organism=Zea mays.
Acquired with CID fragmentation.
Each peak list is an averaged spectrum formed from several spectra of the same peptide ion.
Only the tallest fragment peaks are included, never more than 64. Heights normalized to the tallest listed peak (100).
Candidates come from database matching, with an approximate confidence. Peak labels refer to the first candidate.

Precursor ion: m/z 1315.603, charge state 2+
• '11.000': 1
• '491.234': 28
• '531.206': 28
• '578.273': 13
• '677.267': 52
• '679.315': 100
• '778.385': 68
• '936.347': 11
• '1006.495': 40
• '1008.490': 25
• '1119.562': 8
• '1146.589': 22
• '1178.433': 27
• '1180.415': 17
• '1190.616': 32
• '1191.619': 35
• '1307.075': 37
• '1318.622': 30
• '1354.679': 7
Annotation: y5+ = 491.234, y6+ +S = 578.273, y7+ +T = 679.315, y8+ +V = 778.385, y10+ +DI = 1006.495, y11+ +I = 1119.562, y12+ +A = 1190.616, b6+ = 677.267, b10+ = 1178.433, precursor-NH3++ = 1307.075, y12+ 13C = 1191.619
Ranking:
* VDDAEFEENEVYAIDIVTSTGEGK | 0.90
Mods: none | Theoretical neutral mass: 2629.1919 Da | Matched intensity: 76%